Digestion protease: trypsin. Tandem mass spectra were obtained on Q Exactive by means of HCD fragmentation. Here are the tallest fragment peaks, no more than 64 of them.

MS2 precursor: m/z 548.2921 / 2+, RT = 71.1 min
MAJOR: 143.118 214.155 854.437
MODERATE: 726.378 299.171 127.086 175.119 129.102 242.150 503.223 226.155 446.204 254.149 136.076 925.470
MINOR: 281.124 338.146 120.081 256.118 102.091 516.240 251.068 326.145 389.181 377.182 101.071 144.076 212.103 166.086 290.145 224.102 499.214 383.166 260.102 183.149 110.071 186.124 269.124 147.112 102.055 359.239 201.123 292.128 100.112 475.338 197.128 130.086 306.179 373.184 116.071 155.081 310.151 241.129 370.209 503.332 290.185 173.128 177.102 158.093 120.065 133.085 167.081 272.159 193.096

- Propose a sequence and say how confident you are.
    (cam)-LAGAPLPEDR (85%)
  something else (15%)

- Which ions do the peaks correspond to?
  y1 at 175.119, y2 at 290.145, y4 at 516.240, y6 at 726.378, y8 at 854.437, y9 at 925.470, b2 at 242.150, b3 at 299.171, b4 at 370.209, y1-NH3 at 158.093, y4-NH3 at 499.214, a1 at 143.118, a2 at 214.155, Imm-E at 102.055

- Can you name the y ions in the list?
  y1, y2, y4, y6, y8 and y9.

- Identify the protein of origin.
  Steryl-sulfatase (STS, P08842), residues 410 to 419.

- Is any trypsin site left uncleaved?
  No missed cleavages.

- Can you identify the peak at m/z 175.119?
  m/z 175.119 is labelled y1, which refers to the last residue (R), charge 1+.